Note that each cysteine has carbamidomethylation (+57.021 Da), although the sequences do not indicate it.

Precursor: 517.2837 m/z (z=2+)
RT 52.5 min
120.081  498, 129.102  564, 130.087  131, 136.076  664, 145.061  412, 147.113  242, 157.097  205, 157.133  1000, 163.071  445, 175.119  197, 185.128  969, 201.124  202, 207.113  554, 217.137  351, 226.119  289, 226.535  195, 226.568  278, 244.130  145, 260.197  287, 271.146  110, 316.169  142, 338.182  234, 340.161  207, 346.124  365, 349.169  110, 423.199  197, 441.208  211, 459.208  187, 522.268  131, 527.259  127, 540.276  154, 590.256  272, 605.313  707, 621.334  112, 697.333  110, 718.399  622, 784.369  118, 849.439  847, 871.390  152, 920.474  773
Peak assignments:
- 147.113: y1
- 260.197: y2
- 605.313: y5
- 718.399: y6
- 849.439: y7
- 920.474: y8
- 185.128: b2
- 316.169: b3
- 129.102: y1-H2O
- 130.087: y1-NH3
- 157.133: a2
- 201.124: int IS
- 346.124: int SEE
- 459.208: int ISEE
Candidate sequences:
1. IAMISEEIK	almost certain, 99%
Theoretical neutral mass: 1032.5525 Da
Error: +0.3 ppm
Backbone bonds with an ion: 6 of 8
Source protein: Uridine kinase (Ferpe_0373, H9UAH0)
Location: 278-286
Order not fixed by the main ion series: S5-E7

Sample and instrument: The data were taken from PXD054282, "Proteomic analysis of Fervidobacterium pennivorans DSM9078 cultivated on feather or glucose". Source organism: Fervidobacterium pennivorans DSM 9078. Experimental condition: strain: DSM 9078; genome: CP003260. For digestion, trypsin was used. Mass spectrometer used: Orbitrap Exploris 480.